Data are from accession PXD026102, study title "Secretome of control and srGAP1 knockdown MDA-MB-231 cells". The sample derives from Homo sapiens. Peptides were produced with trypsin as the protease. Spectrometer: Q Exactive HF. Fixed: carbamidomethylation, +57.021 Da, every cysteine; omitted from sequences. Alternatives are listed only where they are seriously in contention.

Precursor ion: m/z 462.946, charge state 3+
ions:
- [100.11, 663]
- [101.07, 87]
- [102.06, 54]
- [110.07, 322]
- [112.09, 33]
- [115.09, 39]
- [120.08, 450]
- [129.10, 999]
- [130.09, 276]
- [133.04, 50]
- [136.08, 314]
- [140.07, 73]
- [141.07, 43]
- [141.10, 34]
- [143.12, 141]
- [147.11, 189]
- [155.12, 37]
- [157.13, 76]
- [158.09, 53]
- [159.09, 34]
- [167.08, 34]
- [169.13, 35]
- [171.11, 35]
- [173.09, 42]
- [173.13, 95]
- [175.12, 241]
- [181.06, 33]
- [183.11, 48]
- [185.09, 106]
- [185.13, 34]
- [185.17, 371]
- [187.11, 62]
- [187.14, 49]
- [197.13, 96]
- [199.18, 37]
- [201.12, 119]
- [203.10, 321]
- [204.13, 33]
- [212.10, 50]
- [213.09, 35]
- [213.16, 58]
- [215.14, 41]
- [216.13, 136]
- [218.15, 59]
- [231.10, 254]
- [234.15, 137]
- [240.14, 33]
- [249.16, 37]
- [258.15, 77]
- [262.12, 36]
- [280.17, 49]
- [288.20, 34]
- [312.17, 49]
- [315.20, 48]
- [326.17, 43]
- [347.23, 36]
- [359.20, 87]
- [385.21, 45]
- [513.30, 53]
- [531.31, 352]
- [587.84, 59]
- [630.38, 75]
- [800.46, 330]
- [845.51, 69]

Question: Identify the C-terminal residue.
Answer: It is lysine (K).

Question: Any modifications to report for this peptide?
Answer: No modification to report.

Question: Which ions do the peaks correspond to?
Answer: 102.06 -> imm. E; 129.10 -> y1-H2O; 130.09 -> y1-NH3; 147.11 -> y1; 185.17 -> a2; 213.16 -> b2; 216.13 -> y2-H2O; 234.15 -> y2; 315.20 -> internal-VSK; 347.23 -> y3; 385.21 -> internal-PSLS; 513.30 -> y5-H2O; 531.31 -> y5; 587.84 -> y11 2+; 630.38 -> y6; 845.51 -> y8

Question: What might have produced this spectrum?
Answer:
* VITEVSKVPSLSK, 0.99

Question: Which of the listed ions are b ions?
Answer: b2.

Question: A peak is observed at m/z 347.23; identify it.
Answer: At m/z 347.23: y3, corresponding to the last 3 residues (LSK), charge 1+.